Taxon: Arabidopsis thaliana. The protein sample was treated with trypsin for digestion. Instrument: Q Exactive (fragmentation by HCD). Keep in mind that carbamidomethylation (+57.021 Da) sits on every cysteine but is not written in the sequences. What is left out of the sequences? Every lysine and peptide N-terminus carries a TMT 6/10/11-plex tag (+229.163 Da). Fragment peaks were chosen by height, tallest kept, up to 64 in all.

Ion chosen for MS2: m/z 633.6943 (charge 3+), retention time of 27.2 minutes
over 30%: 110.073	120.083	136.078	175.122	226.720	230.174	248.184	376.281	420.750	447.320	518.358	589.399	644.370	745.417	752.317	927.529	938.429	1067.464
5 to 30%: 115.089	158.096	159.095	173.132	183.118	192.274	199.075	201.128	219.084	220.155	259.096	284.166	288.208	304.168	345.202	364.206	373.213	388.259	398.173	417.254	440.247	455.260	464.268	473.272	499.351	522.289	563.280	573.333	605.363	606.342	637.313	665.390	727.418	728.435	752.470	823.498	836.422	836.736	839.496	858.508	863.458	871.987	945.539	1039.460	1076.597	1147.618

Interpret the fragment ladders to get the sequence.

In neutral form, the 3+ precursor at m/z 633.6943 has a mass of 1898.061 Da.

From the C-terminus, the y series, with water plus one proton (19.018) as its origin:
y1 376.281: +357.263 = K(+229.16)
y2 447.320: +71.039 = A
y3 518.358: +71.038 = A
y4 589.399: +71.041 = A
y5 752.470: +163.071 = Y
y6 823.498: +71.028 = A
Intact peptide (MH+) less the final y ion: 1075.57 = an open gap

b ions in order from the N-terminus, measured from a proton (1.007):
b? 573.333: +572.326 = an open gap
b? 644.370: +71.037 = A
b? 745.417: +101.047 = T
b? 858.508: +113.091 = L/I
b? 945.539: +87.031 = S
b? 1076.597: +131.058 = M
b? 1147.618: +71.021 = A

Partial sequence: [gap 572.326]ATLSMAYAAAK. Each L may be isoleucine.

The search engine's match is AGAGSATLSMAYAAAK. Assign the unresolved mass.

- (tmt)-AGAGS: calculated 572.312, observed 572.326
Peptide mass: 1898.034 Da (calculated).

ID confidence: 99%
Peak annotations:
230.174,cleaved tag
136.078,Imm-Y
376.281,y1
518.358,y3
447.320,y2
927.529,b9-H2O
589.399,y4
644.370,b6
745.417,b7
752.470,y5
727.418,b7-H2O
945.539,b9
573.333,b5
373.213,internal-SATL
823.498,y6
1147.618,b11
858.508,b8
1076.597,b10